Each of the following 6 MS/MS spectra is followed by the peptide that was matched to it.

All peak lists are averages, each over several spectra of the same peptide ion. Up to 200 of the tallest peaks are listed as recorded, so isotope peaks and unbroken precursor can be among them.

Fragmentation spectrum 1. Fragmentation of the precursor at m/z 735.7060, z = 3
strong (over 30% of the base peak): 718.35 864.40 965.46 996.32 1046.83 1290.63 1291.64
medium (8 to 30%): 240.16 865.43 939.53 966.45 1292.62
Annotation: 864.40 [y(7)] | 965.46 [y(8)] | 1290.63 [y(11)] | 996.32 [y(17)(2+)] | 1046.83 [y(18)(2+)] | 865.43 [y(7) M+1] | 966.45 [y(8) M+1] | 1291.64 [y(11) M+1]
Candidates, best first:
  ITDLTDQKPEVTFPDTQTR, probability 90%
Formula: C95H153N25O35
Share of listed intensity explained: 81%
Bonds covered: 5 of 18

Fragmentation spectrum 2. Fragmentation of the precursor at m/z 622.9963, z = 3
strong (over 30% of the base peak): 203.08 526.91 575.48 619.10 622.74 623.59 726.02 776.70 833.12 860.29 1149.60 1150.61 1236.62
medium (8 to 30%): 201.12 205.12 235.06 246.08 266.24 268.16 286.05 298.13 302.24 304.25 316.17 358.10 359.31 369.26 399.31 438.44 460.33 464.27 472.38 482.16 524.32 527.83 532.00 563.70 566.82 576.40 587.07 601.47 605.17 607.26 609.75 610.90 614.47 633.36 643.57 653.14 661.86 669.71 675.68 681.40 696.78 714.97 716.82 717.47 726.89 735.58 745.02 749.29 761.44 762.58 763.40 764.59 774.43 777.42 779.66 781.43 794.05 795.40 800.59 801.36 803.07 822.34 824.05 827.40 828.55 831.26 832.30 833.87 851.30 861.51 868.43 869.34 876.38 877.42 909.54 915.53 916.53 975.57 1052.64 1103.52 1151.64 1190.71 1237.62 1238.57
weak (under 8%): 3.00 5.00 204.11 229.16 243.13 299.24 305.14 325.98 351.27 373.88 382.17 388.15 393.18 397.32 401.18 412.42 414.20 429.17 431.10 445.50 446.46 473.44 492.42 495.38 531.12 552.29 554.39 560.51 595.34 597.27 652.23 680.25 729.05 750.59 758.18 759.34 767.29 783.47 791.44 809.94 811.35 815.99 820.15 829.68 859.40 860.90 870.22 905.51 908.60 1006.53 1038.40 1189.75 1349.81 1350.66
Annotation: 246.08 [y(2)] | 359.31 [y(3)] | 472.38 [y(4)] | 601.47 [y(5)] | 800.59 [y(7)] | 915.53 [y(8)] | 1052.64 [y(9)] | 526.91 [y(9)(2+)] | 1149.60 [y(10)] | 575.48 [y(10)(2+)] | 1236.62 [y(11)] | 619.10 [y(11)(2+)] | 1349.81 [y(12)] | 675.68 [y(12)(2+)] | 726.02 [y(13)(2+)] | 776.70 [y(14)(2+)] | 833.12 [y(15)(2+)] | 868.43 [y(16)(2+)] | 203.08 [b(2)] | 316.17 [b(3)] | 811.35 [b(15)(2+)] | 229.16 [y(2)-17] | 783.47 [y(7)-17] | 298.13 [b(3)-18] | 399.31 [b(8)-18(2+) or b(4)-18] | 1150.61 [y(10) M+1] | 1237.62 [y(11) M+1] | 1350.66 [y(12) M+1]
Candidates, best first:
  MALTTISPHDAQELIAR, probability 99%
Formula: C80H135N23O26S
Share of listed intensity explained: 37%
Bonds covered: 14 of 16

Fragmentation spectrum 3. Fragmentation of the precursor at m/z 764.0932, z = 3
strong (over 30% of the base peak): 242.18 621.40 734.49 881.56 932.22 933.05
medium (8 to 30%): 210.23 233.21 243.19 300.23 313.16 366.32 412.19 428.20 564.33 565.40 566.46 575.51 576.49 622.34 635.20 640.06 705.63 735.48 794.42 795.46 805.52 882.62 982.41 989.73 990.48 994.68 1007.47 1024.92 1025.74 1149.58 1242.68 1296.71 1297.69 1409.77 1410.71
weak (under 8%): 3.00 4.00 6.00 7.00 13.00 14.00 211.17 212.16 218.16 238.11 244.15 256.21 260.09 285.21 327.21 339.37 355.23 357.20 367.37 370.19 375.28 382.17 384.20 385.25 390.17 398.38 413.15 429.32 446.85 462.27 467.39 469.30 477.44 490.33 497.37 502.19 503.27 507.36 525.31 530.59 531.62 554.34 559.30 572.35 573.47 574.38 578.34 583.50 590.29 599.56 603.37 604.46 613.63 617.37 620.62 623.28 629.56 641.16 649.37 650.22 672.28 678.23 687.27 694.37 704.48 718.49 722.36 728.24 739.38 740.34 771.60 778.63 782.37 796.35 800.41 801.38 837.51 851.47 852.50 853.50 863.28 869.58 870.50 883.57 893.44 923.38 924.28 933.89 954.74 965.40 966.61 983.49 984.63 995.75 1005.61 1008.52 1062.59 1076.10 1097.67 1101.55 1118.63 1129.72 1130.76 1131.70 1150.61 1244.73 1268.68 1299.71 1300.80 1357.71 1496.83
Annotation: 734.49 [y(8)] | 881.56 [y(9)] | 994.68 [y(10)] | 932.22 [y(18)(2+)] | 989.73 [y(19)(2+)] | 1024.92 [y(20)(2+)] | 242.18 [b(3)] | 313.16 [b(4)] | 428.20 [b(5)] | 525.31 [b(6)] | 1005.61 [b(10)] | 1062.59 [b(11)] | 1149.58 [b(12)] | 575.51 [b(12)(2+)] | 1296.71 [b(13)] | 1409.77 [b(14)] | 705.63 [b(14)(2+)] | 566.46 [b(12)-18(2+)] | 640.06 [b(13)-18(2+)] | 621.40 [b(7)-18 or y(18)(3+)] | 735.48 [y(8) M+1] | 882.62 [y(9) M+1] | 995.75 [y(10) M+1] | 1150.61 [b(12) M+1] | 1410.71 [b(14) M+1]
Candidates, best first:
  AGLADPNRPIGSFLFL(+6)GPTGVGK, probability 99%
Formula: C99[13C]6H166N28O29
Share of listed intensity explained: 38%
Bonds covered: 10 of 22

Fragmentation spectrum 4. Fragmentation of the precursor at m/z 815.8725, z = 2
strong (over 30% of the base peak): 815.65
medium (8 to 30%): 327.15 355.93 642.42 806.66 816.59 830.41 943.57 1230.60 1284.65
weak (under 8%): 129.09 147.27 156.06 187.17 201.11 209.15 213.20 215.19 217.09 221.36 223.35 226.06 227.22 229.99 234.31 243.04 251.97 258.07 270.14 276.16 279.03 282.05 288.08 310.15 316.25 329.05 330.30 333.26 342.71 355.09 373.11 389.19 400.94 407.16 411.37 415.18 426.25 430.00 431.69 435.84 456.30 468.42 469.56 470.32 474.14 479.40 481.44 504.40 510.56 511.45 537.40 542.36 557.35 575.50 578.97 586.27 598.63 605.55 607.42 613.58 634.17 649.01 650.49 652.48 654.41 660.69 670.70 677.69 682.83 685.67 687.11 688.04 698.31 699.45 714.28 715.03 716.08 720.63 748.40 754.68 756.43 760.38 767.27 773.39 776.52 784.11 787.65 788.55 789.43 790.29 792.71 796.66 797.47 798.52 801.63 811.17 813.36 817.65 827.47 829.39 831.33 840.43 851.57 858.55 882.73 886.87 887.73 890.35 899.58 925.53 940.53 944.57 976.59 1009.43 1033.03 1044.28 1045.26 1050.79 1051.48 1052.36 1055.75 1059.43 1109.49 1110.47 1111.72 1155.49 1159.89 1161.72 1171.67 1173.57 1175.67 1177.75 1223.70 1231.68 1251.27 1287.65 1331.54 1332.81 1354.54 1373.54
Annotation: 156.06 [y(1)] | 213.20 [y(2)] | 327.15 [y(3)] | 426.25 [y(4)] | 642.42 [y(6)] | 773.39 [y(7)] | 830.41 [y(8)] | 943.57 [y(9)] | 1044.28 [y(10)] | 1173.57 [y(11)] | 1230.60 [y(12)] | 1331.54 [y(13)] | 187.17 [b(2)] | 858.55 [b(9)] | 840.43 [b(9)-18] | 806.66 [precursor-18(2+)] | 831.33 [y(8) M+1] | 944.57 [y(9) M+1] | 1045.26 [y(10) M+1] | 1231.68 [y(12) M+1]
Candidates, best first:
  ADITGETLGMSEVNGH, probability 99%
Formula: C66H107N19O27S
Share of listed intensity explained: 19%
Bonds covered: 13 of 15

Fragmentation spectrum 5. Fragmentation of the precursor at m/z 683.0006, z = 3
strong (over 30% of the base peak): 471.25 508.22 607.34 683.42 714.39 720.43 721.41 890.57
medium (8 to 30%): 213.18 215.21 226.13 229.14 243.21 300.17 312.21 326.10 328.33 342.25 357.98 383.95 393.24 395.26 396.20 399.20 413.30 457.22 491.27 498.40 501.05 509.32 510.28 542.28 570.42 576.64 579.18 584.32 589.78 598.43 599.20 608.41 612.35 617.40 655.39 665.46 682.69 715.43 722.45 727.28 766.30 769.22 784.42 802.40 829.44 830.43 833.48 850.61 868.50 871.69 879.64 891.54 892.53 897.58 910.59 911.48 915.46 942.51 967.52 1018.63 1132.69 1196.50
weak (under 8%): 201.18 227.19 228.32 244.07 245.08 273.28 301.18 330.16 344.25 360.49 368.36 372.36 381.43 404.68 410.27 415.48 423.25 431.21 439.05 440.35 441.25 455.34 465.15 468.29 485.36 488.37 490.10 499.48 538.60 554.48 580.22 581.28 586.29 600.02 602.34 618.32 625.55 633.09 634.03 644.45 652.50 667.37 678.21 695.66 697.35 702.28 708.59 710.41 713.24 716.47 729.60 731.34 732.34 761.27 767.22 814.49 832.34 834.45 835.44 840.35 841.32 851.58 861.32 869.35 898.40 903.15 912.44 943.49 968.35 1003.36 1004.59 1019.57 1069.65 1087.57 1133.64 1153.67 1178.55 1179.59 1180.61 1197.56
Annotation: 393.24 [y(3)] | 508.22 [y(4)] | 607.34 [y(5)] | 720.43 [y(6)] | 833.48 [y(7)] | 890.57 [y(8)] | 1018.63 [y(9)] | 1132.69 [y(10)] | 330.16 [b(5)] | 431.21 [b(6)] | 731.34 [b(9)] | 802.40 [b(10)] | 915.46 [b(11)] | 491.27 [y(4)-17] | 312.21 [b(5)-18] | 586.29 [b(8)-17] | 570.42 [b(13)-18(2+)] | 655.39 [b(15)-18(2+)] | 509.32 [y(4) M+1] | 608.41 [y(5) M+1] | 721.41 [y(6) M+1] | 834.45 [y(7) M+1] | 891.54 [y(8) M+1] | 1019.57 [y(9) M+1] | 1133.64 [y(10) M+1]
Candidates, best first:
  GGGTGTN(deam)GQALNQGIIVDMSR, probability 99%
Formula: C82H139N27O32S
Share of listed intensity explained: 30%
Bonds covered: 12 of 20

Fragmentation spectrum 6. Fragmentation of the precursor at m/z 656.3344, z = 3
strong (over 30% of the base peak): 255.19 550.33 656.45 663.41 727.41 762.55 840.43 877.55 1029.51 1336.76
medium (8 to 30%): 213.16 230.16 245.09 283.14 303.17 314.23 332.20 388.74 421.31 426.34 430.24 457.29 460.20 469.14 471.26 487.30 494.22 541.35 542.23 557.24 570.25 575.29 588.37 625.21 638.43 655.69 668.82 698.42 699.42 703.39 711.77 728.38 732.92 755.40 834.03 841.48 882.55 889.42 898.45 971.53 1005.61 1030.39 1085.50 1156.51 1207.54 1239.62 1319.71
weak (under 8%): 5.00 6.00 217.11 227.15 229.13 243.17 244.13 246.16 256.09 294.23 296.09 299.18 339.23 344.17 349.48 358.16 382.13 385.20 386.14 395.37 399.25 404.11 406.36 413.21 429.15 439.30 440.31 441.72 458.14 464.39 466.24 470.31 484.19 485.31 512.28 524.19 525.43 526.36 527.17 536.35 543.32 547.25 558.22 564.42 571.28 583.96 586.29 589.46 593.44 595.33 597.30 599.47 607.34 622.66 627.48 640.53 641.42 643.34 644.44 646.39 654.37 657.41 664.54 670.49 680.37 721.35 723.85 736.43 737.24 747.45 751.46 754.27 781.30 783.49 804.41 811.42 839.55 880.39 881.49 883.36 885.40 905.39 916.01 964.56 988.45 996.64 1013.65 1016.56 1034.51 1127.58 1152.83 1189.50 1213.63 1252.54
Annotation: 721.35 [y(6)] | 840.43 [y(7)] | 971.53 [y(8)] | 1085.50 [y(9)] | 1156.51 [y(10)] | 877.55 [y(15)(2+)] | 213.16 [b(2)] | 457.29 [b(4)] | 570.25 [b(5)] | 698.42 [b(6)] | 882.55 [b(8)] | 996.64 [b(9)] | 1127.58 [b(10)] | 703.39 [y(6)-18] | 841.48 [y(7) M+1] | 883.36 [b(8) M+1]
Candidates, best first:
  LVDEIQLANML(+6)ADDSWK, probability 99%
Formula: C80[13C]6H137N21O29S
Share of listed intensity explained: 15%
Bonds covered: 9 of 16

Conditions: The origin of the sample is Escherichia coli. These are HCD spectra. Low-resolution MS/MS; allow 0.5 m/z on fragment masses.